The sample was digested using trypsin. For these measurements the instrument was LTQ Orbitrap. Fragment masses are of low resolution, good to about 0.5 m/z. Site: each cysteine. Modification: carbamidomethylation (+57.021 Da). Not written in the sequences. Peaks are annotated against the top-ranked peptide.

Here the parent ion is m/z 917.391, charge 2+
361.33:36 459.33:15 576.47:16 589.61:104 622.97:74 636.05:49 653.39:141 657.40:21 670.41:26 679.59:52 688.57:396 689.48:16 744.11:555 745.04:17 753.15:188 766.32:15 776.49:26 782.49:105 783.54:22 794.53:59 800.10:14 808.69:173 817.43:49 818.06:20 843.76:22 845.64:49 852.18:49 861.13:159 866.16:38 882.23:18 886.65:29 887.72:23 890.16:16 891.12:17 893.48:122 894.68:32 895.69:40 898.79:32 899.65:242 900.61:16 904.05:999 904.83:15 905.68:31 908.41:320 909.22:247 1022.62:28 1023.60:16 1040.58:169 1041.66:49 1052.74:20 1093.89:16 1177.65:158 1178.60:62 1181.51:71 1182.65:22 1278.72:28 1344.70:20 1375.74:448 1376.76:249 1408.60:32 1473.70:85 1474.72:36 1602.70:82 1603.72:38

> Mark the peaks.
y12-H2O++ 744.11; y11 1375.74; y11++ 688.57; precursor-H2O++ 908.41; y11 isotope 1376.76; y12++ 753.15; y13-H2O++ 808.69; y8 1040.58; y14++ 861.13; y9 1177.65; y5 653.39; y7-H2O 893.48; y6 782.49; y9++ 589.61; b12 1473.70; b13 1602.70; b10 1181.51; y9 isotope 1178.60; b7 794.53; y13++ 817.43; y8 isotope 1041.66; b13 isotope 1603.72; b12 isotope 1474.72; y3 361.33; y7-H2O isotope 894.68; b8-H2O 905.68; y8-H2O 1022.62; y10 1278.72; b7-H2O 776.49; y6 isotope 783.54; b10 isotope 1182.65; b6 657.40; b11 1344.70; b9 1052.74; b4 459.33

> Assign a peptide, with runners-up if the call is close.
1. ISEEPTHEEEYEEGR | 99%

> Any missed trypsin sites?
Missed cleavages: none.

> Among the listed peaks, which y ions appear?
y3, y5, y6, y8, y9, y10, y11, y12, y13 and y14.

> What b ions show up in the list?
b4, b6, b7, b9, b10, b11, b12 and b13.